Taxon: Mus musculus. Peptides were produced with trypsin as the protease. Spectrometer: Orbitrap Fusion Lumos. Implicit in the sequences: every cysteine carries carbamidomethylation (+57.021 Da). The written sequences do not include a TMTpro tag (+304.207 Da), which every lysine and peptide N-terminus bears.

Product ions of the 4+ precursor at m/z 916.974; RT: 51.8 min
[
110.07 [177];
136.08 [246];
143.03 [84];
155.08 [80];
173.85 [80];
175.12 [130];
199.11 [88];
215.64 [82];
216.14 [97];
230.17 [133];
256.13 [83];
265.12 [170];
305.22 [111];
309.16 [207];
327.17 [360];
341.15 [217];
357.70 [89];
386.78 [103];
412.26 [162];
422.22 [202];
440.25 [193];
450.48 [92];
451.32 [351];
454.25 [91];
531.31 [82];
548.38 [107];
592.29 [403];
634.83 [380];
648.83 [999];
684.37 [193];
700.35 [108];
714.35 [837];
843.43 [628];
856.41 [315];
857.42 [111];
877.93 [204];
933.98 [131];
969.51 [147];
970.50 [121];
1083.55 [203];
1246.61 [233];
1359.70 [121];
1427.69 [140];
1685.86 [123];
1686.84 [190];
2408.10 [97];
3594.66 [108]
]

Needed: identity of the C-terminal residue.
R (arginine).

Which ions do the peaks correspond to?
imm H (110.07); imm Y (136.08); int. PG (155.08); y1 (175.12); int. PT (199.11); int. PGT (256.13); intact tag (305.22); int. PTQ-18 (309.16); int. PTQ (327.17); int. PEN (341.15); b4^2 (357.70); b5^2 (422.22); int. PTQI (440.25); y4 (454.25); b8^2 (592.29); b9^2 (648.83); y6 (684.37); b10^2 (714.35); b5 (843.43); y8 (856.41); b14^2 (933.98); y9 (969.51); y10 (1083.55); y11 (1246.61); y12 (1359.70); b10 (1427.69); y16 (1685.86)

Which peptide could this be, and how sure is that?
* GQSHEPENLMPTQIIPGTALYNIGDMVHAAR [high]

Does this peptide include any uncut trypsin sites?
It has none.

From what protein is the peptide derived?
Lysine-specific demethylase 3B (Kdm3b, Q6ZPY7), residues 1086 to 1116.

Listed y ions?
y1, y4, y6, y8, y9, y10, y11, y12 and y16.